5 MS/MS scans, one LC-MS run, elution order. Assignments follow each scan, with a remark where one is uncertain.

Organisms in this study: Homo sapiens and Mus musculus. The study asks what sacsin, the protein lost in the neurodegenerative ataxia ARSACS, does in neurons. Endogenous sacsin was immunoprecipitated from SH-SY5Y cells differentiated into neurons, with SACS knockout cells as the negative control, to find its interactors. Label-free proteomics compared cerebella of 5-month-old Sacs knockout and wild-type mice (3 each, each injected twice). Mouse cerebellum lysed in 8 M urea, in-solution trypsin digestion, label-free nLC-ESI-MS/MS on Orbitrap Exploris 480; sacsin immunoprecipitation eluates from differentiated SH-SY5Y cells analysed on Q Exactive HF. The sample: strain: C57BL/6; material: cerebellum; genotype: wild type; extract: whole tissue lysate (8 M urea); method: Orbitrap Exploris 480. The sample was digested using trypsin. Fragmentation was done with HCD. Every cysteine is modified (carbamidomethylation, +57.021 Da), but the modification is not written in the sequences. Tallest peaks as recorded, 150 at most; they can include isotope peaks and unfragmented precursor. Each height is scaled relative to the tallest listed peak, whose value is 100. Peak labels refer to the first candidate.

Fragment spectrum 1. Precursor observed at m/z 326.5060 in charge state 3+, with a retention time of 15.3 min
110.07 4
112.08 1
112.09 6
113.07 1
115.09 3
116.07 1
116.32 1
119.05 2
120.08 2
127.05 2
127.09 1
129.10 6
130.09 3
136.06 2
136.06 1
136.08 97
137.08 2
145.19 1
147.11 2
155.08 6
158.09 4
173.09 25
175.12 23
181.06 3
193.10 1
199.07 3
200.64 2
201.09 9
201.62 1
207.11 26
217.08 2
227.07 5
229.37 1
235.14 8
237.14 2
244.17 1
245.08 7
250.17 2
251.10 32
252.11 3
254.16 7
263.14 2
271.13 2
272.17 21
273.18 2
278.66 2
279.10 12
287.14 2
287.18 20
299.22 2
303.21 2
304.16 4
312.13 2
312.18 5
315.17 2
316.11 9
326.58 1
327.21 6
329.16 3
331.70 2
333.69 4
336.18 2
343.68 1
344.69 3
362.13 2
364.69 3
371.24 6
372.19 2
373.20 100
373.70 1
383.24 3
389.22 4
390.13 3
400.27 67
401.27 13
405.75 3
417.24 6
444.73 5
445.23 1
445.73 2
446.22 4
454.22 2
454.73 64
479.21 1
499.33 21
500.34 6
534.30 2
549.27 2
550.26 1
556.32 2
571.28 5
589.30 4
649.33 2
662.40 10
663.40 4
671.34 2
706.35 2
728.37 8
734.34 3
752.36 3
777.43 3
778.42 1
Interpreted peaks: 147.11 y1 +K, 244.17 y2 +P, 400.27 y3 +R, 200.64 y3++, 777.43 y6 +ETF, 389.22 y6++, 201.09 b2 +EA, 734.34 b6, 129.10 y1-H2O, 130.09 y1-NH3, 383.24 y3-NH3, 173.09 a2, 706.35 a6, 112.09 Imm-R-NH3, 120.08 Imm-F, 401.27 y3 M+1
Interpretation: EAETFRPK
Confidence: more likely than not

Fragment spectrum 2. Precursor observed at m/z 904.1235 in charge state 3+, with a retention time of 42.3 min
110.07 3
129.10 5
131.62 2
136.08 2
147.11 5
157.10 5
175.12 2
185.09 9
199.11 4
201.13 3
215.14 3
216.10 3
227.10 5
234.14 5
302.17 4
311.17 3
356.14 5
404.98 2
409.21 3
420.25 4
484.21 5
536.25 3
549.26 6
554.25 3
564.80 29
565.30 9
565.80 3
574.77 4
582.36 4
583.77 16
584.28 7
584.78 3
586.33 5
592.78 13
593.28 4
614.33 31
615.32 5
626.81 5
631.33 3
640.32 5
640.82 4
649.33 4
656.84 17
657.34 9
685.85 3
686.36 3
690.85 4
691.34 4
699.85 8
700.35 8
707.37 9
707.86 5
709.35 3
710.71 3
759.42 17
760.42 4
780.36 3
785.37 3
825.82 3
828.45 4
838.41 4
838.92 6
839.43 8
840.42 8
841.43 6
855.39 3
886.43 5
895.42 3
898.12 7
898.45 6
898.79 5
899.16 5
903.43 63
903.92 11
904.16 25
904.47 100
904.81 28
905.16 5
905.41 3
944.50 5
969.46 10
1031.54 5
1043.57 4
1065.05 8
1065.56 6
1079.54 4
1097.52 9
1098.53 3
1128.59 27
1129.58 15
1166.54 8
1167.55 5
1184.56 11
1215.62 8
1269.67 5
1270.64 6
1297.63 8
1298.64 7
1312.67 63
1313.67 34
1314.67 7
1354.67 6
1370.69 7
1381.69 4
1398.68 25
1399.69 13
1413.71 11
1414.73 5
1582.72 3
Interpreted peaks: 147.11 y1 +K, 234.14 y2 +S, 420.25 y4 +SV, 759.42 y7 +PEI, 944.50 y9 +AN, 1031.54 y10 +S, 1128.59 y11 +P, 564.80 y11++, 1215.62 y12 +S, 1312.67 y13 +P, 656.84 y13++, 1413.71 y14 +T, 707.37 y14++, 614.33 b6, 969.46 b9 +PEE, 1097.52 b10 +Q, 549.26 b10++, 1184.56 b11 +S, 592.78 b11++, 1297.63 b12 +L, 649.33 b12++, 1398.68 b13 +T, 699.85 b13++, 129.10 y1-H2O, 1166.54 b11-H2O, 583.77 b11-H2O++, 640.32 b12-H2O++, 690.85 b13-H2O++, 691.34 b13-NH3++, 586.33 a6, 1370.69 a13, 898.12 prec-H2O+++, 157.10 int PS-CO, 185.09 int PS, 199.11 int TP, 201.13 int SL, 215.14 int LT, 216.10 int QS, 227.10 int PE, 302.17 int SLT, 356.14 int PEE, 484.21 int PEEQ, 565.30 y11++ M+1, 565.80 y11++ M+2, 584.28 b11-H2O++ M+1, 584.78 b11-H2O++ M+2, 593.28 b11++ M+1, 640.82 b12-H2O++ M+1, 657.34 y13++ M+1, 700.35 b13++ M+1, 707.86 y14++ M+1, 760.42 y7 M+1, 898.45 prec-H2O+++ M+1, 898.79 prec-H2O+++ M+2, 1129.58 y11 M+1, 1167.55 b11-H2O M+1, 1298.64 b12 M+1, 1313.67 y13 M+1, 1314.67 y13 M+2, 1399.69 b13 M+1, 1414.73 y14 M+1
Interpretation: TREGGLPEEQSLTPSPSANPEISVSK
Confidence: almost certain
Modifications: none; Calculated monoisotopic mass: 2709.3457 Da; Share of listed intensity explained: 59%; Protein's organism: Mus musculus

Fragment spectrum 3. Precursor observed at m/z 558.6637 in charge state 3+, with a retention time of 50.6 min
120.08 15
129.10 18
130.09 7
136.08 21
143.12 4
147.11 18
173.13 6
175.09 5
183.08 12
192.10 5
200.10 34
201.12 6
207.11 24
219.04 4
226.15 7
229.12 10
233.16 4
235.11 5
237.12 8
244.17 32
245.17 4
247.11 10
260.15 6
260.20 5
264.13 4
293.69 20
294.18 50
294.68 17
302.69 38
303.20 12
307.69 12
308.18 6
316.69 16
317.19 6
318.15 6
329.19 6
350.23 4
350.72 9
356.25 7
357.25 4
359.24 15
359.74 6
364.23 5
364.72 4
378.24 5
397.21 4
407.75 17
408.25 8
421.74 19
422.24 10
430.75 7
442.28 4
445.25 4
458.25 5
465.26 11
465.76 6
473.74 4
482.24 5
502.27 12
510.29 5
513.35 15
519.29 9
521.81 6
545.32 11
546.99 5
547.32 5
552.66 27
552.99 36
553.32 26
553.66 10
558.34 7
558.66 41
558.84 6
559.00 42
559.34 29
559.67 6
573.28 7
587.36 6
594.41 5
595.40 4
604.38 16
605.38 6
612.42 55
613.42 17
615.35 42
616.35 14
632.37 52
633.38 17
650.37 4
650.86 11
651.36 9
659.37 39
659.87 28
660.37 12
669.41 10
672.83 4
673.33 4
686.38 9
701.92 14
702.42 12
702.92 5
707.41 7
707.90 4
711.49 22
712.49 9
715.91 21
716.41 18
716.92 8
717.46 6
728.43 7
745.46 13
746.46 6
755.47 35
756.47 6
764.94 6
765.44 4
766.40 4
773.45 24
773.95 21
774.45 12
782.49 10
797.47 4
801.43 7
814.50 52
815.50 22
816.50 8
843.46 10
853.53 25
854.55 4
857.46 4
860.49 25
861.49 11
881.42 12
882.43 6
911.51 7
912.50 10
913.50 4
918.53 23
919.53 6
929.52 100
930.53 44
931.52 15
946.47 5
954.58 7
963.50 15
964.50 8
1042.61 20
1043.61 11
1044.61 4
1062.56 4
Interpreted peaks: 147.11 y1 +K, 244.17 y2 +P, 860.49 y7, 430.75 y7++, 707.41 y12++, 545.32 b4, 814.50 b7 +VIG, 407.75 b7++, 715.91 b12++, 129.10 y1-H2O, 130.09 y1-NH3, 226.15 y2-H2O, 615.35 y5-H2O, 843.46 y7-NH3, 421.74 y7-H2O++, 797.47 b7-NH3, 233.16 a2, 552.66 prec-H2O+++, 552.99 prec-NH3+++, 558.66 prec+++, 120.08 Imm-F, 245.17 y2 M+1, 408.25 b7++ M+1, 422.24 y7-H2O++ M+1, 553.32 prec-NH3+++ M+1, 553.66 prec-NH3+++ M+2, 559.00 prec+++ M+1, 559.34 prec+++ M+2, 616.35 y5-H2O M+1, 707.90 y12++ M+1, 716.41 b12++ M+1, 716.92 b12++ M+2, 815.50 b7 M+1, 816.50 b7 M+2, 861.49 y7 M+1
Interpretation: LFQRVIGINELFPK
Confidence: highly likely
Modifications: none; Calculated monoisotopic mass: 1672.9665 Da; Share of listed intensity explained: 31%; Protein's organism: Homo sapiens

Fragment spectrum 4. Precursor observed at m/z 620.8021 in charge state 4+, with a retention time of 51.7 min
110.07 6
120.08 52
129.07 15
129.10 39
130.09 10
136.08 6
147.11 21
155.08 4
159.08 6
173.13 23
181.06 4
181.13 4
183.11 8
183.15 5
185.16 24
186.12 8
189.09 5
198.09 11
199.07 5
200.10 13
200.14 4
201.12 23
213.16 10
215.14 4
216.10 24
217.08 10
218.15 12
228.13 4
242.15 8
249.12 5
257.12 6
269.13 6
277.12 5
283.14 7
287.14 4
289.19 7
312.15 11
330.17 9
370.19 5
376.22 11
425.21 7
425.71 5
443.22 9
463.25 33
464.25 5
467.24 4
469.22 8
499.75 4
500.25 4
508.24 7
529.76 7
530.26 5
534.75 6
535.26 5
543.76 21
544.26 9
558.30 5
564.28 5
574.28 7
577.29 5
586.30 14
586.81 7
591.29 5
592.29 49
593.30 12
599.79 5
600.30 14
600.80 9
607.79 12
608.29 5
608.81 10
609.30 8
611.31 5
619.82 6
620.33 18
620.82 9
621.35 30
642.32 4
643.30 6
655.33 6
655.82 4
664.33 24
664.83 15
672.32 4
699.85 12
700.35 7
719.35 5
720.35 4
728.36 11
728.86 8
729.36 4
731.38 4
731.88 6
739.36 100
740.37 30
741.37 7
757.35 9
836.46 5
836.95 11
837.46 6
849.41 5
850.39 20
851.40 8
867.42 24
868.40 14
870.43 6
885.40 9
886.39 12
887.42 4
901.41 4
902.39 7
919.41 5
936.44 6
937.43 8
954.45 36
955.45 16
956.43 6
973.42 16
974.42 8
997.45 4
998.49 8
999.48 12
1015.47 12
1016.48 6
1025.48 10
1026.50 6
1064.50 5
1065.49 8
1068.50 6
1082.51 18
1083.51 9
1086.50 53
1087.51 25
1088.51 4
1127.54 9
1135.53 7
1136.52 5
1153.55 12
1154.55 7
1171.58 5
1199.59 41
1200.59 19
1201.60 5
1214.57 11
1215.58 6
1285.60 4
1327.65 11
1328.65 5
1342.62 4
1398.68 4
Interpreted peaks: 147.11 y1 +K, 218.15 y2 +A, 289.19 y3 +A, 376.22 y4 +S, 463.25 y5 +S, 592.29 y6 +E, 739.36 y7 +F, 370.19 y7++, 867.42 y8 +Q, 954.45 y9 +S, 1025.48 y10 +A, 1082.51 y11 +G, 1153.55 y12 +A, 201.12 b2 +LS, 330.17 b3 +E, 1015.47 b9, 508.24 b9++, 1086.50 b10 +A, 543.76 b10++, 1199.59 b11 +L, 600.30 b11++, 1327.65 b12 +Q, 664.33 b12++, 1398.68 b13 +A, 699.85 b13++, 728.36 b14++ +G, 129.10 y1-H2O, 130.09 y1-NH3, 200.14 y2-H2O, 574.28 y6-H2O, 849.41 y8-H2O, 850.39 y8-NH3, 425.21 y8-H2O++, 936.44 y9-H2O, 937.43 y9-NH3, 469.22 y9-NH3++, 1064.50 y11-H2O, 1065.49 y11-NH3, 1135.53 y12-H2O, 1136.52 y12-NH3, 183.11 b2-H2O, 312.15 b3-H2O, 997.45 b9-H2O, 1068.50 b10-H2O, 534.75 b10-H2O++, 591.29 b11-H2O++, 655.33 b12-H2O++, 655.82 b12-NH3++, 719.35 b14-H2O++, 173.13 a2, 129.07 int AG, 159.08 int AS, 189.09 int SE-CO, 198.09 int SQ-H2O, 199.07 int SE-H2O, 200.10 int QA, 216.10 int SQ, 217.08 int SE, 242.15 int LQ, 249.12 int FE-CO, 257.12 int QAG, 269.13 int ASQ-H2O, 277.12 int FE, 287.14 int ASQ, 500.25 int LDDR, 120.08 Imm-F, 425.71 y8-H2O++ M+1, 464.25 y5 M+1, 544.26 b10++ M+1, 593.30 y6 M+1, 600.80 b11++ M+1, 664.83 b12++ M+1, 700.35 b13++ M+1, 728.86 b14++ M+1, 729.36 b14++ M+2, 740.37 y7 M+1, 741.37 y7 M+2, 851.40 y8-NH3 M+1, 955.45 y9 M+1, 1016.48 b9 M+1, 1083.51 y11 M+1, 1087.51 b10 M+1, 1088.51 b10 M+2, 1154.55 y12 M+1, 1200.59 b11 M+1, 1201.60 b11 M+2, 1328.65 b12 M+1
Interpretation: LSELDDRADALQAGASQFESSAAK
Confidence: almost certain
Modifications: none; Calculated monoisotopic mass: 2479.1827 Da; Share of listed intensity explained: 71%

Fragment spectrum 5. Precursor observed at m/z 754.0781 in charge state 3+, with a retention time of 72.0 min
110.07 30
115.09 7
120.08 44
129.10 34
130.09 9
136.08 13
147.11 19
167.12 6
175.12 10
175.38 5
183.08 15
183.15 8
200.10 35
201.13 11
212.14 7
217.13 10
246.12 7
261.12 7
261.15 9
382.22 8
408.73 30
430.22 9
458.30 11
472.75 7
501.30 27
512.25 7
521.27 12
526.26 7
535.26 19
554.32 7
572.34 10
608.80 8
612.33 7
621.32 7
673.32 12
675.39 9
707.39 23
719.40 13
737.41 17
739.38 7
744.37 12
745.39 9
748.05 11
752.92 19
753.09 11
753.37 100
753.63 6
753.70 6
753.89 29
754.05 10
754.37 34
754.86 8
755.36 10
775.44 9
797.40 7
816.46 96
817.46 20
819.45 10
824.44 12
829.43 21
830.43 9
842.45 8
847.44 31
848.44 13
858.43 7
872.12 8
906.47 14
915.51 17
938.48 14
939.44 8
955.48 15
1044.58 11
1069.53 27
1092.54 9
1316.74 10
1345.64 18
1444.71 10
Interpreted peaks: 147.11 y1 +K, 458.30 y4 +PLT, 775.44 y7 +GLM[+15.9949], 906.47 y8 +M, 1316.74 y12, 707.39 y13++ +P, 382.22 b4, 847.44 b9, 472.75 b10++ +P, 521.27 b11++ +P, 621.32 b13++ +LS, 129.10 y1-H2O, 130.09 y1-NH3, 675.39 y13-CH4SO++, 829.43 b9-H2O, 612.33 b13-H2O++, 819.45 b17-H2O++, 830.43 b9-H2O M+1, 848.44 b9 M+1
Interpretation: GAPRPPPSSPPLSIMGLM[+15.9949]PLTK
Confidence: highly likely
Modifications: oxidation on M18; Calculated monoisotopic mass: 2259.2119 Da; Share of listed intensity explained: 22%